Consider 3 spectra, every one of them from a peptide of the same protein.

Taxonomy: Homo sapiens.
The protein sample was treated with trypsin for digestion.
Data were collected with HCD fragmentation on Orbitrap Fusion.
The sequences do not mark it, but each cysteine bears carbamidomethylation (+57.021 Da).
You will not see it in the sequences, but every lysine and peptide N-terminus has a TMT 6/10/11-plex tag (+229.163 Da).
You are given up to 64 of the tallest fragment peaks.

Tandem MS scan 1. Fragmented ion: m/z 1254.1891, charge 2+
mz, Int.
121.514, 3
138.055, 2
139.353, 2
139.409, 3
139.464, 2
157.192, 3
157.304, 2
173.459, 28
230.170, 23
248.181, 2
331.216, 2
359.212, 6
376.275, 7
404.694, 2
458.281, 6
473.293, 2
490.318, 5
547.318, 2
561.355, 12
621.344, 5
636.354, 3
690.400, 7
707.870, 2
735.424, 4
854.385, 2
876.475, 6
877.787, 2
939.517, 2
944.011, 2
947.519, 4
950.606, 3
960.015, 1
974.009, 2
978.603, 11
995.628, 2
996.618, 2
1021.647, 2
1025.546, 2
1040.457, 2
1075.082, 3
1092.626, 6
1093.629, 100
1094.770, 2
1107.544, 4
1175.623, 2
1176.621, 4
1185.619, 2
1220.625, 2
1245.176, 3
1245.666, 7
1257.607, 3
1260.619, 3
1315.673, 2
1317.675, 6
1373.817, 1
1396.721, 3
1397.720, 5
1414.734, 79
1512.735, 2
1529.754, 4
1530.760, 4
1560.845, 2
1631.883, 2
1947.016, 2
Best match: EVYKDPPLCAWEANK
Confidence: 0.99
Ions assigned: 230.170 (whole tag), 331.216 (a1+), 359.212 (b1+), 376.275 (y1+), 458.281 (b2+), 473.293 (y2-NH3+), 490.318 (y2+), 561.355 (y3+), 621.344 (b3+), 636.354 (internal YKD), 690.400 (y4+), 707.870 (y10++), 735.424 (internal VYKD), 876.475 (y5+), 944.011 (y12++), 947.519 (y6+), 950.606 (a4+), 974.009 (b12++), 978.603 (b4+), 1025.546 (y13++), 1075.082 (y14++), 1093.629 (b5+), 1107.544 (y7+), 1220.625 (y8+), 1245.176 (parent-H2O++), 1245.666 (parent-NH3++), 1317.675 (y9+), 1396.721 (y10-H2O+), 1397.720 (y10-NH3+), 1414.734 (y10+), 1512.735 (y11-NH3+), 1529.754 (y11+), 1530.760 (y11+ 13C), 1560.845 (b9+), 1631.883 (b10+), 1947.016 (b12+)

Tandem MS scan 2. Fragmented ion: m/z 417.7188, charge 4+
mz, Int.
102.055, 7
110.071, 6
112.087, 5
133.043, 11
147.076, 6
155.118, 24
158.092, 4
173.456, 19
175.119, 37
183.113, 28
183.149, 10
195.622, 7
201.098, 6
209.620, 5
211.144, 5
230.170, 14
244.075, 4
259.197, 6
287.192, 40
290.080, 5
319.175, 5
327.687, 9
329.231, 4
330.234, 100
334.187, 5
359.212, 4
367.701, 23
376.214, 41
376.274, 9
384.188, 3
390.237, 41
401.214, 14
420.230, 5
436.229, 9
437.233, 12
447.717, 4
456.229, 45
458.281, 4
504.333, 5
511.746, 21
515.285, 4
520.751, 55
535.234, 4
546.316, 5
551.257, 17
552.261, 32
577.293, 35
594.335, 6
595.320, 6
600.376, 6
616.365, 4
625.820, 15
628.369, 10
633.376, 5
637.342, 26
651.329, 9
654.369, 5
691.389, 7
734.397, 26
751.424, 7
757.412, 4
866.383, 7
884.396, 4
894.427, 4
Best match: GMPLECPPRPER
Confidence: 0.99
Ions assigned: 102.055 (immonium E), 112.087 (immonium R-NH3), 133.043 (immonium C(cam)), 158.092 (y1-NH3+), 175.119 (y1+), 183.149 (internal PL-CO), 211.144 (internal PL), 230.170 (whole tag), 259.197 (a1+), 287.192 (b1+), 290.080 (internal EC), 319.175 (y5-NH3++), 327.687 (y5++), 367.701 (y6-NH3++), 376.214 (y6++), 384.188 (y3-NH3+), 390.237 (a2+), 401.214 (y3+), 447.717 (y7-NH3++), 456.229 (y7++), 511.746 (y8-H2O++), 515.285 (b3+), 520.751 (y8++), 577.293 (y9++), 600.376 (a4+), 625.820 (y10++), 628.369 (b4+), 637.342 (y5-NH3+), 654.369 (y5+), 734.397 (y6-NH3+), 751.424 (y6+), 757.412 (b5+), 894.427 (y7-NH3+)

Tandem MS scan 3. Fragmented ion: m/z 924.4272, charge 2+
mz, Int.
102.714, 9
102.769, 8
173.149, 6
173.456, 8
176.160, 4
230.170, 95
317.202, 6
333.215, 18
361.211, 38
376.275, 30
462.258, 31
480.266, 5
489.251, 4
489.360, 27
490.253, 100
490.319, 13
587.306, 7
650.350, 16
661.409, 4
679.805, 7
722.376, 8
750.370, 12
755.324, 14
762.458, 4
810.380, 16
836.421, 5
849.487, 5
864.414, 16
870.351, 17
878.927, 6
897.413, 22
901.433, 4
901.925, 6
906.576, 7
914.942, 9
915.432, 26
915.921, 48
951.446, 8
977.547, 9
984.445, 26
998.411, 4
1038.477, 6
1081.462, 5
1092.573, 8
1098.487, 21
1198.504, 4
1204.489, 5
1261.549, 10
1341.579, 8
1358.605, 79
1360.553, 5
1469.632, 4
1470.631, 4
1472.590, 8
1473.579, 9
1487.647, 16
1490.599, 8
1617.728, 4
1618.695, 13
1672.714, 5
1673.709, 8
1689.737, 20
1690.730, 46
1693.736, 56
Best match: MEPYNSSCCNK
Confidence: 0.99
Ions assigned: 230.170 (whole tag), 333.215 (a1+), 361.211 (b1+), 376.275 (y1+), 462.258 (a2+), 490.253 (b2+), 490.319 (y2+), 587.306 (b3+), 650.350 (y3+), 679.805 (y9++), 722.376 (a4+), 750.370 (b4+), 810.380 (y4+), 836.421 (a5+), 864.414 (b5+), 897.413 (y5+), 915.432 (parent-H2O++), 915.921 (parent-NH3++), 951.446 (b6+), 984.445 (y6+), 1038.477 (b7+), 1081.462 (y7-NH3+), 1098.487 (y7+), 1198.504 (b8+), 1261.549 (y8+), 1341.579 (y9-NH3+), 1358.605 (y9+), 1469.632 (y10-H2O+), 1470.631 (y10-NH3+), 1472.590 (b10+), 1487.647 (y10+)

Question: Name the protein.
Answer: Sperm microtubule inner protein 6 (SPMIP6, Q8NCR6).

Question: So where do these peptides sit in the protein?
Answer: EVYKDPPLCAWEANK (27-41), MEPYNSSCCNK (112-122), GMPLECPPRPER (142-153).

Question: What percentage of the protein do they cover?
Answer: Sequence coverage is 15% (38 of 262 residues).